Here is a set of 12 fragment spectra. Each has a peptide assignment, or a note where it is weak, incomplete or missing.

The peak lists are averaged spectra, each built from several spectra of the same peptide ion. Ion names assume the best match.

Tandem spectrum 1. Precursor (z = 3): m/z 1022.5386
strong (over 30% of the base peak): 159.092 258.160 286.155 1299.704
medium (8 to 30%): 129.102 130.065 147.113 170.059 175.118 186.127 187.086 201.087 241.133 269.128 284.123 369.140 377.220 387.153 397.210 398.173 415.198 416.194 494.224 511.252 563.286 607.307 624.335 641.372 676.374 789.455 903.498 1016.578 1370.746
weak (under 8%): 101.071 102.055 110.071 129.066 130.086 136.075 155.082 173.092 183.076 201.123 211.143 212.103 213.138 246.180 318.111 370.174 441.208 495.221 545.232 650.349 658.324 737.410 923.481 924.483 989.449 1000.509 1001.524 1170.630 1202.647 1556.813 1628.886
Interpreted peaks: imm W at 159.092, y12 at 1299.704, y5 at 563.286, WVE internal at 415.198, PAD internal at 284.123, PADINL internal at 624.335, y6 at 676.374, y1 at 147.113, y8 at 903.498, PADI internal at 397.210, PADIN internal at 511.252, y13 at 1370.746, y1-H2O at 129.102, y9 at 1016.578, WVE internal M+1 at 416.194, EAGE internal at 387.153, y7 at 789.455, y3 at 377.220, y12^2 at 650.349, imm E at 102.055, y11 at 1202.647, GEM internal at 318.111, y2 at 246.180, y1-NH3 at 130.086, imm Q at 101.071, y15 at 1556.813, b16-H2O^2 at 923.481
Match: ILC[Carbamidomethyl]QM[Oxidation]IGR[Dimethyl:2H(6)13C(2)]WVEAGEAPADINLLGEMVK, 75%; or ILC[Carbamidomethyl]QMIGR[Dimethyl:2H(6)13C(2)]W[Oxidation]VEAGEAPADINLLGEMVK, 15%
Same sequence; the site is what is uncertain.
Protein: Uronate isomerase (uxaC, P0A8G3)

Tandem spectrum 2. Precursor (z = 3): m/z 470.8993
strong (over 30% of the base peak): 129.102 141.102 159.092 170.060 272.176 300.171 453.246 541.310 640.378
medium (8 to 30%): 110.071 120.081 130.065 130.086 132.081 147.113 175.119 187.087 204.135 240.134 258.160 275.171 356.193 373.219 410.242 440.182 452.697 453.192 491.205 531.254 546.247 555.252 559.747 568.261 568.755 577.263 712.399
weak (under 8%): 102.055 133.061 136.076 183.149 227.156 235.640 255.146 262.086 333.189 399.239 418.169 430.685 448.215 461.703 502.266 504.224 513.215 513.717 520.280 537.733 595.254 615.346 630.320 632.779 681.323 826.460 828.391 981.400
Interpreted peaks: imm W at 159.092, y2 at 272.176, y6 at 712.399, y1 at 175.119, imm H at 110.071, y3 at 373.219, y3-NH3 at 356.193, y4 at 502.266, y2-NH3 at 255.146, imm E at 102.055, y5 at 615.346
Match: WN[Deamidated]M[Oxidation]LHPLETPR, 98%
Monoisotopic mass: 1409.6762 Da | Backbone bonds with an ion: 6 of 10 | Protein: Pyruvate dehydrogenase E1 component (aceE, P0AFG8)

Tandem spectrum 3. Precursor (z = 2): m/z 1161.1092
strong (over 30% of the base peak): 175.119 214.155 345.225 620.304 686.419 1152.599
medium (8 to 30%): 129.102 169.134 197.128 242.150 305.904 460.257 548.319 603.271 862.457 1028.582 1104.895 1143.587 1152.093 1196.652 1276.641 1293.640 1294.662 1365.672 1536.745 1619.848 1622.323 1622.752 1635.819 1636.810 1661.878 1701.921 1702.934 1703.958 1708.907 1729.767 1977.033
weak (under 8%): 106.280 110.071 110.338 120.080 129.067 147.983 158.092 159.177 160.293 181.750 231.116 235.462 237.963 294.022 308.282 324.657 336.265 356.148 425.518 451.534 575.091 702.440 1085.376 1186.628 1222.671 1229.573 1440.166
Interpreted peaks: y3 at 345.225, y1 at 175.119, y6 at 686.419, prec-NH3^2 at 1152.599, a2 at 214.155, b12 at 1293.640, b2 at 242.150, b10 at 1028.582, b15 M+1 at 1636.810, b12 M+1 at 1294.662, b15 at 1635.819, y15^2 at 862.457, b18 at 1977.033, prec-H2O^2 at 1152.093, y13-NH3 at 1536.745, y4 at 460.257, b12-NH3 at 1276.641, y1-NH3 at 158.092, GA internal at 129.067, imm F at 120.080
Match: QIIGADGLIFQDLNDLIDAVR plus a sodium ion in place of a proton (+21.982 Da), site not determined, 90%
Protein: Amidophosphoribosyltransferase (purF, P0AG16)

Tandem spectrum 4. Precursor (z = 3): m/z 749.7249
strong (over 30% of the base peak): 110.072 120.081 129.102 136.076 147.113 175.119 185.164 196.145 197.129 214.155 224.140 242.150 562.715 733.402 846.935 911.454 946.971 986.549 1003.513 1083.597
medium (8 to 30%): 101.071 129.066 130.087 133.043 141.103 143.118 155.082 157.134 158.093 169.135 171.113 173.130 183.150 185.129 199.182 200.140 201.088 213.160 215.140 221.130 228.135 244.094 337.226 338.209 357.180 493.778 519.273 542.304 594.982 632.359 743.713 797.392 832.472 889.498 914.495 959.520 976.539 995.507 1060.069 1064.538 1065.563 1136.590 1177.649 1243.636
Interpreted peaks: y18^2 at 1003.513, y17^2 at 946.971, y1 at 175.119, y9 at 986.549, a2 at 214.155, TI-H2O internal at 197.129, y10 at 1083.597, y6 at 733.402, y16^2 at 911.454, b2-H2O at 224.140, b2 at 242.150, y10^2 at 542.304, y8 at 889.498, a1 at 101.071, imm C(cam) at 133.043, LA internal at 185.129, b3-NH3 at 338.209, y4 at 519.273, VQ internal at 228.135, y19^2 at 1060.069, LA-CO internal at 157.134, y5 at 632.359, VQ-CO internal at 200.140, y9^2 at 493.778, TI internal at 215.140, PG internal at 155.082, y1-NH3 at 158.093, b3-H2O at 337.226, y7 at 832.472, y11 at 1243.636
Match: QLLAEVQSIC[Carbamidomethyl]PPGVTIMNVR + a sodium ion in place of a proton (+21.982 Da) (site open), 99%
Protein: UTP--glucose-1-phosphate uridylyltransferase (galF, P0AAB6)

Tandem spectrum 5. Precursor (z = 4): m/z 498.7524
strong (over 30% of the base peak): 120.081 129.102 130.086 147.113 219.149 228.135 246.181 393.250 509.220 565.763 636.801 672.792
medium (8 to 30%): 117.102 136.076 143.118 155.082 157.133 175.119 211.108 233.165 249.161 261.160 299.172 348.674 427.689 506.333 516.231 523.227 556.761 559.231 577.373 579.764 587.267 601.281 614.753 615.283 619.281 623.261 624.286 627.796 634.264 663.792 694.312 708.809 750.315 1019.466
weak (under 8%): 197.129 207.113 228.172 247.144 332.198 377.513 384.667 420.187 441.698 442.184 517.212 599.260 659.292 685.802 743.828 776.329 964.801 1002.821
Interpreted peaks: imm F at 120.081, y1 at 147.113, y2 at 246.181, y3 at 393.250, y1-NH3 at 130.086, b2 at 228.135, y1-H2O at 129.102, y4 at 506.333, imm Y at 136.076, y5 at 577.373, b3 at 299.172, b2-NH3 at 211.108, ALF internal at 332.198, y2-H2O at 228.172, y3^2 at 197.129
Match: VQAYDGPIYIADAALFVK, carrying a potassium ion in place of a proton (+37.956 Da) at an undetermined site, 90%
Protein: Bifunctional polyhydroxybutyrate synthase / ABC transporter periplasmic binding protein (ydcS, P76108)

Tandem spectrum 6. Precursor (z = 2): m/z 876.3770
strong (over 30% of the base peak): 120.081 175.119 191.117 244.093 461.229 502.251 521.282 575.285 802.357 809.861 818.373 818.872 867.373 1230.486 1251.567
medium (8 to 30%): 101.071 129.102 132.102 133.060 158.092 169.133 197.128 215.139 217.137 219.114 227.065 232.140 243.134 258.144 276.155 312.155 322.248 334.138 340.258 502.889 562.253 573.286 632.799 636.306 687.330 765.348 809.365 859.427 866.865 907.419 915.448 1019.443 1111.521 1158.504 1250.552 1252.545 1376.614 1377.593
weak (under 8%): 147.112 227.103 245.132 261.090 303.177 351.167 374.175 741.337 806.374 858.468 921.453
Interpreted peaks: y1 at 175.119, y4 at 521.282, y9^2 at 575.285, imm F at 120.081, y7^2 at 461.229, b2 at 244.093, prec-H2O^2 at 867.373, y13-H2O^2 at 809.861, FA-CO internal at 191.117, FA internal at 219.114, y6 at 765.348, y11-NH3 at 1376.614, DFA internal at 334.138, y10^2 at 632.799, imm Q at 101.071, y5 at 636.306, y1-NH3 at 158.092, b2-NH3 at 227.065, y2 at 303.177, y7 at 921.453
Match: DQN[Deamidated]EDIDREDFAQR, 75%; or DQ[Deamidated]NEDIDREDFAQR, 25%
Same sequence; the site is what is uncertain.
Protein: Recombination-associated protein RdgC (rdgC, P36767)

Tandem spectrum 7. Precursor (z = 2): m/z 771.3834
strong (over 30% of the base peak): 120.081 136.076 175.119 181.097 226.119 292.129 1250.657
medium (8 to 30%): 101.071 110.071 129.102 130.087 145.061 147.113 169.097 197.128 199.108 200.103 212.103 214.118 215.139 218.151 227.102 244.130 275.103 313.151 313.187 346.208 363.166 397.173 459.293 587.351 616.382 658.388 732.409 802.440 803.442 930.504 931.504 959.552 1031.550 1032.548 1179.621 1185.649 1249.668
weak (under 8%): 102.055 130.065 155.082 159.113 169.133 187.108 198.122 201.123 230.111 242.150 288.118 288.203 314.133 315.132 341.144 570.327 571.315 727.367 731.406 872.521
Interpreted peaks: imm Y at 136.076, b2 at 292.129, y11 at 1250.657, imm F at 120.081, y1 at 175.119, y9 at 1032.548, y5 at 616.382, y10 at 1179.621, b3 at 363.166, y8 at 931.504, b2-NH3 at 275.103, imm Q at 101.071, y7 at 802.440, y6 at 731.406, y2 at 288.203
Match: YQAFTQ[Deamidated]ADLTNLR, 99%
Monoisotopic mass: 1540.7522 Da | Backbone bonds with an ion: 9 of 12 | Protein: ADP-L-glycero-D-manno-heptose-6-epimerase (hldD, P67910)

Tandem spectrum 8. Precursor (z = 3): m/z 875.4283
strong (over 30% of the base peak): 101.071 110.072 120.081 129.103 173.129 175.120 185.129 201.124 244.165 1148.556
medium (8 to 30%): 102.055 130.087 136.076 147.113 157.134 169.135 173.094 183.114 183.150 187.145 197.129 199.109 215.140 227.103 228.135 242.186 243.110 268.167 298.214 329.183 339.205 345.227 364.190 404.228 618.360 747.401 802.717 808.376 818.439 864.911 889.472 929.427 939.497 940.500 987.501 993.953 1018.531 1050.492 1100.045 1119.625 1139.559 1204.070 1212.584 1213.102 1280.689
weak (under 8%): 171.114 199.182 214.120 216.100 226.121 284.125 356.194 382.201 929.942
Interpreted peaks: y21^2 at 1148.556, a2 at 173.129, imm Q at 101.071, y1 at 175.120, b2 at 201.124, y19^2 at 1050.492, imm Y at 136.076, y9 at 889.472, PV internal at 197.129, y22-NH3^2 at 1204.070, TL internal at 215.140, PV-CO internal at 169.135, y6 at 618.360, y22^2 at 1212.584, y18^2 at 993.953, y17^2 at 929.427, TL-CO internal at 187.145, y22^2 M+1 at 1213.102, PE internal at 227.103, y16^2 at 864.911, y8 at 818.439, b3 at 329.183, VQ internal at 228.135, PE-CO internal at 199.109, LGP internal at 268.167, b2-H2O at 183.114, y4 at 404.228, y7 at 747.401, AT internal at 173.094, imm E at 102.055, y21-H2O^2 at 1139.559, QP internal at 226.121, GPE internal at 284.125, y17^2 M+1 at 929.942, LG internal at 171.114
Match: TVQPVLEELGPEYEEAAETLGATR and a sodium ion in place of a proton (+21.982 Da), position not fixed by the fragments, 99%
Protein: Sulfate transport system permease protein CysT (cysU, P16701)

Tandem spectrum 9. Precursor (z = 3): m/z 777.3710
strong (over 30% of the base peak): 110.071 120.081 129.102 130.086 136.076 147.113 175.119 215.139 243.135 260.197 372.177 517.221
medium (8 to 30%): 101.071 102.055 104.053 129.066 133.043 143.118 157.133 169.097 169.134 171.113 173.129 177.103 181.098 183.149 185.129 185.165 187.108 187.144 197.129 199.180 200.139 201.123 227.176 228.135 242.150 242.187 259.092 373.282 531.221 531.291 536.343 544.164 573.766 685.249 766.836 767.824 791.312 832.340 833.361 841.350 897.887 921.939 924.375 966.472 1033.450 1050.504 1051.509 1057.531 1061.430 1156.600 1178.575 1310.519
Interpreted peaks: a2 at 215.139, imm Y at 136.076, y1-H2O at 129.102, y1 at 147.113, imm H at 110.071, b2 at 243.135, y2 at 260.197, y1-NH3 at 130.086, imm F at 120.081, b3 at 372.177, LL-CO internal at 199.180, b8 at 1061.430, imm E at 102.055, EE internal at 259.092, b8^2 at 531.221, imm Q at 101.071, b7 at 924.375, imm C(cam) at 133.043, y2-H2O at 242.187, y9 at 1057.531, y3^2 at 187.144, b15^2 at 897.887, y4 at 536.343, LL internal at 227.176, y3 at 373.282, a8 at 1033.450, y10 at 1156.600, b13^2 at 766.836, VS internal at 187.108, VS-H2O internal at 169.097, IQ internal at 242.150
Match: LEEIQEC[Carbamidomethyl]HLVSGDFDYLLK plus a sodium ion in place of a proton (+21.982 Da), site not determined, 99%
Protein: Leucine-responsive regulatory protein (lrp, P0ACJ0)

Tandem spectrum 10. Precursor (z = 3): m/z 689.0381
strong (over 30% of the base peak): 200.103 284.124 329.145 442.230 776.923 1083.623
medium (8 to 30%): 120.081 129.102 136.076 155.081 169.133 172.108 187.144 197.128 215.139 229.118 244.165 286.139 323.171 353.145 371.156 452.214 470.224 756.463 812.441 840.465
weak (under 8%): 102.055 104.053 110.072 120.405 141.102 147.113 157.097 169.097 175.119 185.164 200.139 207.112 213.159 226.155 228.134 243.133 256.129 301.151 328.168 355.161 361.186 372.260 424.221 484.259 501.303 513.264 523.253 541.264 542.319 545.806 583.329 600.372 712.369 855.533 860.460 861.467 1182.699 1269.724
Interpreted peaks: b3 at 329.145, y10 at 1083.623, b4 at 442.230, b2 at 200.103, PGE internal at 284.124, y15^2 at 776.923, y1-H2O at 129.102, PGES internal at 371.156, PGESV internal at 470.224, y2 at 244.165, a2 at 172.108, EL-CO internal at 215.139, y7 at 756.463, y16^2 at 812.441, VE internal at 229.118, PG internal at 155.081, VP internal at 197.128, VP-CO internal at 169.133, b4-H2O at 424.221, VG internal at 157.097, PMVGV internal at 484.259, b5 at 513.264, y10^2 at 542.319, APGE internal at 355.161, y5 at 600.372, EL internal at 243.133, y3 at 372.260, PMVGVV internal at 583.329, y1 at 147.113, y12 at 1269.724, a3 at 301.151, y8 at 855.533, y4 at 501.303, AP-CO internal at 141.102, imm E at 102.055, VPM internal at 328.168, y2-H2O at 226.155, y11 at 1182.699, imm M at 104.053, AP internal at 169.097
Match: [Carbamyl]-GVELAPGESVPMVGVVEKPK, 99%
Monoisotopic mass: 2064.0925 Da | Backbone bonds with an ion: 14 of 19 | Protein: UTP--glucose-1-phosphate uridylyltransferase (galU, P0AEP3)

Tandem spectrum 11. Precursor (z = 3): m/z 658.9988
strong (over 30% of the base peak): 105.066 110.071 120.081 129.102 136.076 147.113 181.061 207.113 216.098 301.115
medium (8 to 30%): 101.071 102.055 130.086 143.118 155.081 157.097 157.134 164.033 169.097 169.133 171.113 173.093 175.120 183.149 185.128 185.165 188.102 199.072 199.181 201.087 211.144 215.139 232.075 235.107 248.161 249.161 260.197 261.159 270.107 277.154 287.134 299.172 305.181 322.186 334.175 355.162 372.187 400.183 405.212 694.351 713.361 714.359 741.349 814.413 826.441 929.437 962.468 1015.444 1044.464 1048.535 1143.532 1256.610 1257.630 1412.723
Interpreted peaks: b2 at 216.098, imm Y at 136.076, y1 at 147.113, y1-H2O at 129.102, y11 at 1256.610, y10 at 1143.532, b3 at 287.134, y1-NH3 at 130.086, y9 at 1044.464, b3-NH3 at 270.107, y3 at 305.181, YLG internal at 334.175, y8 at 929.437, b2-NH3 at 199.072, imm Q at 101.071, a2 at 188.102, y2 at 248.161, y11 M+1 at 1257.630, AYLG internal at 405.212
Match: SQAYLGVLVDDLC[Carbamidomethyl]TLGTK + a sodium ion in place of a proton (+21.982 Da) (site open), 99%
Protein: tRNA uridine 5-carboxymethylaminomethyl modification enzyme MnmG (mnmG, P0A6U3)

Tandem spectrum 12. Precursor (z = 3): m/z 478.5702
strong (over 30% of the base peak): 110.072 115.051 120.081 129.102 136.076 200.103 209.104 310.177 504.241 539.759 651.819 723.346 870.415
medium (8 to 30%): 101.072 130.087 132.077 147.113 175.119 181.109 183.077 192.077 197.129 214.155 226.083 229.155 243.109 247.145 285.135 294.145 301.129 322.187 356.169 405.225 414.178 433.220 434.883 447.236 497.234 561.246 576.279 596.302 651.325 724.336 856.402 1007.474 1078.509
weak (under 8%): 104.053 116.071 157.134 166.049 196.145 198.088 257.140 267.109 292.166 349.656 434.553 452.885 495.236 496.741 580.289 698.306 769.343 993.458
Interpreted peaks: imm H at 110.072, y7^2 at 504.241, y6 at 870.415, imm Y at 136.076, AH internal at 209.104, y10-NH3^2 at 651.819, imm F at 120.081, b1 at 115.051, y2 at 310.177, y8^2 at 539.759, y5 at 723.346, y1-H2O at 129.102, y1 at 147.113, imm Q at 101.072, y9^2 at 596.302, IAH internal at 322.187, y3 at 447.236, y1-NH3 at 130.087, b2 at 243.109, HFFE internal at 561.246, y4 at 576.279, y10-H2O^2 at 651.325, AH-CO internal at 181.109, y7 at 1007.474, b2-NH3 at 226.083, HF internal at 285.135, HY internal at 301.129, y8 at 1078.509, FEH internal at 414.178, AHF internal at 356.169, EH internal at 267.109, y2-H2O at 292.166, HF-CO internal at 257.140, y7-H2O^2 at 495.236
Match: [Carbamyl]-AQIAHFFEHYK, 99%
Monoisotopic mass: 1432.6888 Da | Backbone bonds with an ion: 10 of 10 | Protein: Inorganic pyrophosphatase (ppa, P0A7A9)

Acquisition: Organism(s): Escherichia coli. Which fragmentation method? HCD.